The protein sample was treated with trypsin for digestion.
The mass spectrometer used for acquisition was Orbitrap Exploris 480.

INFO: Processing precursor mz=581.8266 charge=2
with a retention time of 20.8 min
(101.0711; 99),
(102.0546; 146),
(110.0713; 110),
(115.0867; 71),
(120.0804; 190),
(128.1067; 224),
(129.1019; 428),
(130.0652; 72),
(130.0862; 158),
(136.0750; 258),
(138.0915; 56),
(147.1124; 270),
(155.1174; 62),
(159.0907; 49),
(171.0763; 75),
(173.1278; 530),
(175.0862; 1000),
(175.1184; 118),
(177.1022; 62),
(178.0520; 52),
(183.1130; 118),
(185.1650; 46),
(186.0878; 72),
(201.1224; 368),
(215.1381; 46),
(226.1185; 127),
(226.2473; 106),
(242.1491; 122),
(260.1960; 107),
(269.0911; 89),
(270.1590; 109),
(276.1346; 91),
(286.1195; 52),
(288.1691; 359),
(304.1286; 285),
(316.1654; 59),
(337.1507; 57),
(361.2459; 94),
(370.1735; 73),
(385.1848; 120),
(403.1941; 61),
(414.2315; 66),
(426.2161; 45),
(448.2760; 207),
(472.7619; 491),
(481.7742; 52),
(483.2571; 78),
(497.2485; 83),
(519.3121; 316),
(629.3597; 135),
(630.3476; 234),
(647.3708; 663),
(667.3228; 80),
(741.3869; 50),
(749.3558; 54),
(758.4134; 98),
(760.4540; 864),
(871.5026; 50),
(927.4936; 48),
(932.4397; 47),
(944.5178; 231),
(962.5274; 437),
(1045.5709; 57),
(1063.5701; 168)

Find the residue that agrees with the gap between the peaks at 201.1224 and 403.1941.
The spacing of 202.0717 matches tryptophan (W) with oxidation, whose residue mass is 202.0742.

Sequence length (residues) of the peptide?
The peptide has 10 residues.

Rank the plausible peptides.
VTW(+15.99)IQASTLK
Certainty: strong, 90%

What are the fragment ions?
101.0711 = immonium Q; 129.1019 = y1-H2O; 130.0862 = y1-NH3; 147.1124 = y1; 159.0907 = immonium W; 173.1278 = a2; 183.1130 = b2-H2O; 201.1224 = b2; 215.1381 = internal TL; 242.1491 = internal IQ; 260.1960 = y2; 276.1346 = internal TW(+15.99)-CO; 286.1195 = internal TW(+15.99)-H2O; 288.1691 = internal W(+15.99)I-CO; 304.1286 = internal TW(+15.99); 316.1654 = internal W(+15.99)I; 361.2459 = y3; 385.1848 = b3-H2O; 403.1941 = b3; 448.2760 = y4; 472.7619 = y8-H2O++; 519.3121 = y5; 629.3597 = y6-H2O; 630.3476 = y6-NH3; 647.3708 = y6; 760.4540 = y7; 944.5178 = y8-H2O; 962.5274 = y8; 1045.5709 = y9-H2O; 1063.5701 = y9

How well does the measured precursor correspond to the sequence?
From the calculated m/z, 581.8270, an error of -0.6 ppm follows.

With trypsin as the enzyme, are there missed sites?
Missed sites: 0.

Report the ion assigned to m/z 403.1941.
m/z 403.1941 is labelled b3, which refers to the first 3 residues (VTW), charge 1+.